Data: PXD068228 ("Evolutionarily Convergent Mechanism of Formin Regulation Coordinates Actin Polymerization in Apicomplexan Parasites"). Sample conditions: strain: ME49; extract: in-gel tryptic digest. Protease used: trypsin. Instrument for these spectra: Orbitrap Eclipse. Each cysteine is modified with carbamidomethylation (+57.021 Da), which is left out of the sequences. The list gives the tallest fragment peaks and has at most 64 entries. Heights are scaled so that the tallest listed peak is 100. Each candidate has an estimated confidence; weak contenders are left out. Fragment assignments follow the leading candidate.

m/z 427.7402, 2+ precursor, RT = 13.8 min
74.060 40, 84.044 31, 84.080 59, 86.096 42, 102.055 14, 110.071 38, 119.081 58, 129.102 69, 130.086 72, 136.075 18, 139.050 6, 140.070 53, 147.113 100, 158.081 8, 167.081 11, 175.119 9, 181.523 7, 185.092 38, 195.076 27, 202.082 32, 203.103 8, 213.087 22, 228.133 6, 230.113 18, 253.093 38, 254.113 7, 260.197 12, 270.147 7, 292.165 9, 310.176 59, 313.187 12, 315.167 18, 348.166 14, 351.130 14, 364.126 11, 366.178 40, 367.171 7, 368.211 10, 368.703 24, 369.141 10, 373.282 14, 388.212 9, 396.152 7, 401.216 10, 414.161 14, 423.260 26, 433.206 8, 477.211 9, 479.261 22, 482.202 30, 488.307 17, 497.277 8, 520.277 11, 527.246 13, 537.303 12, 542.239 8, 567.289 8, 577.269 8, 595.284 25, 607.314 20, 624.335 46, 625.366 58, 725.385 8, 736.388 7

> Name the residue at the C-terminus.
The residue is lysine (K).

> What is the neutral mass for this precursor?
Result 853.466 Da; calc: (m/z − 1.00728) × 2.

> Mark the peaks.
y1 147.113 | y2 260.197 | y3 373.282 | y4 488.307 | y5 625.366 | y5++ 313.187 | b2 230.113 | b3 367.171 | b4 482.202 | b5 595.284 | y1-H2O 129.102 | y1-NH3 130.086 | y6-H2O++ 368.211 | y6-NH3++ 368.703 | b2-NH3 213.087 | b5-H2O 577.269 | a1 74.060 | a5 567.289 | internal HDL 366.178 | internal HDLL 479.261 | immonium Q-NH3 84.044 | immonium K-NH3 84.080 | immonium L/I 86.096 | immonium H 110.071

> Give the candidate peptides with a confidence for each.
TQHDLLK, 99%